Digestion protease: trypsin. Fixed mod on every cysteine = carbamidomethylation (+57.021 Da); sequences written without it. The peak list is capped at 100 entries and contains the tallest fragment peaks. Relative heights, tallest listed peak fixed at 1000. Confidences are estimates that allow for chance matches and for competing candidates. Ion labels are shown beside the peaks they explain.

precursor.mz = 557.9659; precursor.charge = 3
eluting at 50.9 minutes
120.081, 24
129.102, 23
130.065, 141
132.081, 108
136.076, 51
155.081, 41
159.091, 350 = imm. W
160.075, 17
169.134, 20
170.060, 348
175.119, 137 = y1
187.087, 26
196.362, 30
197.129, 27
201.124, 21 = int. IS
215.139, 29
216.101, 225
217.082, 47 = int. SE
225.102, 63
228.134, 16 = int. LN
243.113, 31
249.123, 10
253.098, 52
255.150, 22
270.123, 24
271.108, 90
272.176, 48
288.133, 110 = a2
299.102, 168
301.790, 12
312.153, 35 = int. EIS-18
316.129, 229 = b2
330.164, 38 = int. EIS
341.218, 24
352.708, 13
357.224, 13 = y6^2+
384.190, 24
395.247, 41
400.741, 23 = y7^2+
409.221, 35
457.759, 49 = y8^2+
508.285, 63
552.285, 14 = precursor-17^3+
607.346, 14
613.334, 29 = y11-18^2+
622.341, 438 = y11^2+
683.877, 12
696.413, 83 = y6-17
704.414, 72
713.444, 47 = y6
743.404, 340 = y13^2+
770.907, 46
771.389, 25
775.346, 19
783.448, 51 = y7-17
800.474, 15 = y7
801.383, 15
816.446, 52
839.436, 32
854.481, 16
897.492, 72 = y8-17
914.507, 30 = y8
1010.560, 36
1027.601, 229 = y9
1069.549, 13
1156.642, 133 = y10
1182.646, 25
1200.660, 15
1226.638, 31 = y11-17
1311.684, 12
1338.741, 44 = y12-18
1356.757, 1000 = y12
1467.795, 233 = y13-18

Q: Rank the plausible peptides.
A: WEISELNSPTALRR - 99%

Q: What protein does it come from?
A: PX domain-containing protein (SMACR_01604, A0A8S9A2C1), residues 103 to 116.

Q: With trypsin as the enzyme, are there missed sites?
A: No cut occurred after R13, so the count is 1.

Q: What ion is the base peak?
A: The annotation at m/z 1356.757 is y12, which stands for the last 12 residues (ISELNSPTALRR), charge 1+.

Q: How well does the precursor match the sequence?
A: The calculated m/z comes out at 557.9653, for an error of +1.1 ppm.